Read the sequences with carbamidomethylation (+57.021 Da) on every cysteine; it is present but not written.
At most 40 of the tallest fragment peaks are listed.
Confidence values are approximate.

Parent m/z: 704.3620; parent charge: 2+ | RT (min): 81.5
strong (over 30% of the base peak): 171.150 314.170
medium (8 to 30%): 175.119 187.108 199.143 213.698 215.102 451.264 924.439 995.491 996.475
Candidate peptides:
1) VVDVADATADYLR	secure
Chemical formula: C61H98N16O22
Theoretical neutral mass: 1406.7042 Da
Matched intensity: 88%
Cleavages seen: 6 of 12
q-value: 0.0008
Observed mass: 1406.709 Da
Peak labels: y1 = 175.119; y3 = 451.264; y8 = 924.439; y9 = 995.491; b2 = 199.143; b3 = 314.170; a2 = 171.150; internal VD-CO = 187.108; internal VD = 215.102

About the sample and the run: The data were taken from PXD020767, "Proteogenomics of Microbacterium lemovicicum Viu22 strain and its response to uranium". Derived from Microbacterium sp. LEw-1055. Sample conditions: strain: Viu22. Enzyme: trypsin. The mass spectrometer was Q Exactive HF.